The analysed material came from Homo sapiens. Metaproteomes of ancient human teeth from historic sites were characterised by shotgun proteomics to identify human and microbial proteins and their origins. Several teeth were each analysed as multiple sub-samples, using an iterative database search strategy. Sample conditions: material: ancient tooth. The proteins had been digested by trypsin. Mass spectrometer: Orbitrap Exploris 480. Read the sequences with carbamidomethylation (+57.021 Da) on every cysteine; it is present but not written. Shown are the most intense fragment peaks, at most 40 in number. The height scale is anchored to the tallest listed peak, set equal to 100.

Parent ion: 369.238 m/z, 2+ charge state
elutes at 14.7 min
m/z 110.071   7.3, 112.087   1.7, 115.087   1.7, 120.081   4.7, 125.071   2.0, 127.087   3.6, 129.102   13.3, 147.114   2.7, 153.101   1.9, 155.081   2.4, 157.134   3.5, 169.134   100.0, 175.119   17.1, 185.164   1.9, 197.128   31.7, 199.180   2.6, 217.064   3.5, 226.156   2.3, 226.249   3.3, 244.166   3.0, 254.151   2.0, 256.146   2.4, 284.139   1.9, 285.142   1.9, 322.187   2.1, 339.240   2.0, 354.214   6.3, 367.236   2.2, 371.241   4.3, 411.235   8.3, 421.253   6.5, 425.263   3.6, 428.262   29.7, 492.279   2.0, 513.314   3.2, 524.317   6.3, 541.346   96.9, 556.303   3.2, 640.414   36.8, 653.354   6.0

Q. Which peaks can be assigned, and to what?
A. {"y1 +R": 175.12, "y3 +PV": 371.24, "y4 +G": 428.26, "y5 +L": 541.35, "y6 +V": 640.41, "b2 +PV": 197.13, "b4 +LG": 367.24, "y3-NH3": 354.21, "y4-NH3": 411.24, "y5-NH3": 524.32, "a2": 169.13, "a4": 339.24, "internal-GP-CO": 127.09, "internal-GP": 155.08, "internal-GPV": 254.15, "Imm-R-NH3": 112.09}

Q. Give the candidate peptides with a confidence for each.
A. PVLGPVR
P(correct): 99%

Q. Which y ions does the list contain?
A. y1, y3, y4, y5 and y6.